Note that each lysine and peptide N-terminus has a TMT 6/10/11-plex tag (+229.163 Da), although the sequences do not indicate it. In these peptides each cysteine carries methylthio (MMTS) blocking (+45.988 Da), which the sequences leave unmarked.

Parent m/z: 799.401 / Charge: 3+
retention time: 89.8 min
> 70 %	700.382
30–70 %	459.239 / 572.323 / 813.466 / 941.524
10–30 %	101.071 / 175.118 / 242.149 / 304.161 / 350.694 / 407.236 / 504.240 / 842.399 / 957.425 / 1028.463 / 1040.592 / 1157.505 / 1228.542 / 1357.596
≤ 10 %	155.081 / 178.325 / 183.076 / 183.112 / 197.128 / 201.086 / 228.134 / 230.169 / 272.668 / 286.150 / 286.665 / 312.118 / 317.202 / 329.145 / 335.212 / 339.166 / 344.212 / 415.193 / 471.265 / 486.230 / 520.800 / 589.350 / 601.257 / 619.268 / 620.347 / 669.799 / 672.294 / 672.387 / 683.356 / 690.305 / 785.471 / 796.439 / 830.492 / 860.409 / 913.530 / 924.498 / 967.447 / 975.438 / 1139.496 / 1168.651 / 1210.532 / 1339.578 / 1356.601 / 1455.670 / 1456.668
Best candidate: no confident match
Neutral mass: 2395.181 Da

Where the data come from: The sample was prepared from Mus musculus. Sample conditions: strain: C57BL/6J; material: quadriceps muscle; extract: TiO2 phosphopeptide enrichment (acetyl-lysine flow-through); sex: female; mixed groups: young, aged, aged + Corylin, pooled reference. The peptides result from digestion with trypsin. MS instrument: Orbitrap Fusion Lumos.